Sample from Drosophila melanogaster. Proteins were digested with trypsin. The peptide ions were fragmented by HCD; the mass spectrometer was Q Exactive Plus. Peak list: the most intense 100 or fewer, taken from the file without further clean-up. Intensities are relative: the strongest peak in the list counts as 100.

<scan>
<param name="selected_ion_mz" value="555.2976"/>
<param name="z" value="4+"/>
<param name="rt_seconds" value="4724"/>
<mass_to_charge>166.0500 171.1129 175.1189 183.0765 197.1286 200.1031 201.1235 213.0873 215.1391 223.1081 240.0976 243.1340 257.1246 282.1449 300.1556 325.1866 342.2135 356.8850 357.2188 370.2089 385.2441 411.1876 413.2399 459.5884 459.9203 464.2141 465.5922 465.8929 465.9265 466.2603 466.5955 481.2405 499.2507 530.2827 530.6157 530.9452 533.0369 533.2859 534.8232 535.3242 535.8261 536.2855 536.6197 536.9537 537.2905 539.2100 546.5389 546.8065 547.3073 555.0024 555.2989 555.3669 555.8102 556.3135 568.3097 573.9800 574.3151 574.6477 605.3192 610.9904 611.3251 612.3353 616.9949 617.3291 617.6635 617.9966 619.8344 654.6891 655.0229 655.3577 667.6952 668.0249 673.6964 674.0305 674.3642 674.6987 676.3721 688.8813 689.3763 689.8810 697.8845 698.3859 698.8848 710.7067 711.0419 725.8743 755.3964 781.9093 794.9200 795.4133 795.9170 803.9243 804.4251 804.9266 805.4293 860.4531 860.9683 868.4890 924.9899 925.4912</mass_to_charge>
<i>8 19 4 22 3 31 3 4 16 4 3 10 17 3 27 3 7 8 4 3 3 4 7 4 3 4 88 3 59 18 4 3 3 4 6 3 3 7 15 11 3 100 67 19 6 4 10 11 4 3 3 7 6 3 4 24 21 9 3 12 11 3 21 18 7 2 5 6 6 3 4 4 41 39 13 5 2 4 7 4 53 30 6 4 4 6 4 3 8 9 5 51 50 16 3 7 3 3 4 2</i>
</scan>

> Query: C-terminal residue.
That is arginine (R).

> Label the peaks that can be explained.
536.29  y14^3
465.59  y12^3
536.62  y14^3+i
465.93  y12^3+i
697.88  y12^2
803.92  y14^2
804.43  y14^2+i
673.70  y18^3
674.03  y18^3+i
200.10  b2
698.39  y12^2+i
300.16  int(GLE)
573.98  y15^3
183.08  b2-NH3
574.32  y15^3+i
616.99  y16^3
536.95  y14^3+2i
171.11  int(GL)
466.26  y12^3+2i
617.33  y16^3+i
257.12  b3
804.93  y14^2+2i
215.14  int(LE-CO)
534.82  y9^2
674.36  y18^3+2i
611.33  int(PNDKR)
535.32  y9^2+i
243.13  int(LE)
574.65  y15^3+2i
795.41  y14-NH3^2
794.92  y14-H2O^2
356.89  y9^3
689.38  y12-NH3^2
342.21  a4
617.66  y16^3+2i
413.24  int(GLEI)
655.02  y17^3+i
537.29  y14^3+3i
698.88  y12^2+2i
654.69  y17^3
674.70  y18^3+3i
795.92  y14-NH3^2+i
924.99  y16^2
689.88  y12-NH3^2+i
213.09  int(PD)
357.22  y9^3+i
688.88  y12-H2O^2
755.40  y13^2
175.12  y1
539.21  int(PDPND)
466.60  y12^3+3i
282.14  int(GLE-H2O)
370.21  b4
805.43  y14^2+3i
499.25  b5
655.36  y17^3+2i
535.83  y9^2+2i
240.10  b3-NH3
481.24  b5-H2O
555.30  precursor^4
925.49  y16^2+i
618.00  y16^3+3i

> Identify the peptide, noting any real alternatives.
AQGLEIPDPNDKRPTRPGTR, 99%

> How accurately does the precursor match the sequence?
The mass error is -0.1 ppm, as the calculated m/z is 555.2976.

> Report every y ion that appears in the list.
y1, y9, y12, y13, y14, y15, y16, y17 and y18.

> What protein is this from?
Eukaryotic translation initiation factor 5B (eIF5B, Q9NJH7), residues 391 to 410 (not unique: other genes encoding it, 2).

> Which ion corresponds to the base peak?
That's y14^3 at m/z 536.2855, in other words the last 14 residues (PDPNDKRPTRPGTR), charge 3+.